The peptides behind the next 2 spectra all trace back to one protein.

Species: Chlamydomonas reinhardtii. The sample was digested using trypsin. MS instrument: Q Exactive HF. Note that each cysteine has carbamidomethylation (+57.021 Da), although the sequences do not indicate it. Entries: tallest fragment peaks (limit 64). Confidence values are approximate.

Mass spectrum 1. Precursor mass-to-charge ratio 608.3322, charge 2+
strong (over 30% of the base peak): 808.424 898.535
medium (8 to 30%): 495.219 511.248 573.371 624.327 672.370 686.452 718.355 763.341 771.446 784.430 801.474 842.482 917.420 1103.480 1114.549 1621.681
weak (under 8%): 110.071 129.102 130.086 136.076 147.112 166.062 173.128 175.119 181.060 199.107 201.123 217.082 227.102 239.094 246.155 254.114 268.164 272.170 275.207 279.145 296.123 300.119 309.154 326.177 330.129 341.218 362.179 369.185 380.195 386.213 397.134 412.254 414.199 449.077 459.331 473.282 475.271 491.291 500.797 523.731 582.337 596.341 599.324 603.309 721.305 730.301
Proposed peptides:
  ESTPDINALKK (99%)
Identified fragments:
129.102  y1-H2O
130.086  y1-NH3
147.112  y1
217.082  b2
275.207  y2
300.119  b3-H2O
412.254  int. INAL
414.199  int. DINA
459.331  y4
491.291  y9-H2O^2+
511.248  int. PDINA
573.371  y5
599.324  precursor-H2O^2+
686.452  y6
801.474  y7
898.535  y8

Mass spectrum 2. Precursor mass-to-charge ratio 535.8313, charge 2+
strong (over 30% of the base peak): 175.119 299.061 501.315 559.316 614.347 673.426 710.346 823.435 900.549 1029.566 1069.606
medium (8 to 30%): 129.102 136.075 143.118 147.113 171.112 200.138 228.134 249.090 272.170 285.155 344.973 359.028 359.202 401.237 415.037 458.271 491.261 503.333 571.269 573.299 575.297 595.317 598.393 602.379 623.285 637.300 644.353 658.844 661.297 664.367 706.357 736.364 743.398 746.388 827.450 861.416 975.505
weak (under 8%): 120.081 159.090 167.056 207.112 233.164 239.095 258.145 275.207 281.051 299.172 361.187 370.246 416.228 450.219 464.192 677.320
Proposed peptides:
  AVNIAVDLKK (99%)
Identified fragments:
129.102  y1-H2O
143.118  a2
147.113  y1
171.112  b2
275.207  y2
285.155  b3
673.426  y6
900.549  y8

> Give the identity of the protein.
Serine hydroxymethyltransferase (shmt, Q8W4V3).

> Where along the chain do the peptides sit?
AVNIAVDLKK (463-472), ESTPDINALKK (487-497).

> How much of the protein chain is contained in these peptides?
Of 520 residues, they cover 21 (4%).